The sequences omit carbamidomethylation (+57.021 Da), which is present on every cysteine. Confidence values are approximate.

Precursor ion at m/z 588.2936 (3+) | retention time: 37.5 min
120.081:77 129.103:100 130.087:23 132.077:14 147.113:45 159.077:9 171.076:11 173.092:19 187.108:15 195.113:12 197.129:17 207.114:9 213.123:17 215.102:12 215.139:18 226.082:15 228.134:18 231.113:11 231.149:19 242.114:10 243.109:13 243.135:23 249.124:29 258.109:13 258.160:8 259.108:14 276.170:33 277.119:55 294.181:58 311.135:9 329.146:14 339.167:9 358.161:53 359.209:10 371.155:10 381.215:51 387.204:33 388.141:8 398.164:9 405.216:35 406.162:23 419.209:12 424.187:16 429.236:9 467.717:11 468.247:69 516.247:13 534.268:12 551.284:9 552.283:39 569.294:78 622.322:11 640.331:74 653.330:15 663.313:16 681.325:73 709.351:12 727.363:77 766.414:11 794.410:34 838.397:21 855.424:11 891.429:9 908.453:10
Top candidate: KFEFELNQSATSSFK, almost certain, 99%
PTMs: none | Elemental formula: C80H119N19O26 | Theoretical neutral mass: 1761.8574 Da | Mass error: +0.9 ppm | Precursor neutral mass: 1761.859 Da | Stretches of unproven order: K1-F2
Ion assignments:
120.081 77 F immonium
129.103 100 y1-H2O
130.087 23 y1-NH3
132.077 14 n/a
147.113 45 y1
159.077 9 internal SA
171.076 11 n/a
173.092 19 internal AT
187.108 15 n/a
195.113 12 n/a
197.129 17 n/a
207.114 9 n/a
213.123 17 n/a
215.102 12 n/a
215.139 18 internal EL-CO
226.082 15 n/a
228.134 18 internal LN
231.113 11 n/a
231.149 19 n/a
242.114 10 n/a
243.109 13 internal NQ
243.135 23 internal EL
249.124 29 internal FE-CO
258.109 13 n/a
258.160 8 b2-H2O
259.108 14 internal FE-H2O
276.170 33 b2
277.119 55 internal FE
294.181 58 y2
311.135 9 n/a
329.146 14 n/a
339.167 9 n/a
358.161 53 n/a
359.209 10 n/a
371.155 10 n/a
381.215 51 y3
387.204 33 b3-H2O
388.141 8 n/a
398.164 9 n/a
405.216 35 b3
406.162 23 internal EFE
419.209 12 y8-H2O++
424.187 16 internal FEF
429.236 9 n/a
467.717 11 n/a
468.247 69 y4
516.247 13 n/a
534.268 12 b4-H2O
551.284 9 y5-H2O
552.283 39 b4
569.294 78 y5
622.322 11 y6-H2O
640.331 74 y6
653.330 15 a5
663.313 16 b5-H2O
681.325 73 b5
709.351 12 y7-H2O
727.363 77 y7
766.414 11 a6
794.410 34 b6
838.397 21 y8-NH3
855.424 11 y8
891.429 9 b7-NH3
908.453 10 b7

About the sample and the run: The sample: run type: standard. Fragmentation was done with HCD. Material: synthetic peptides.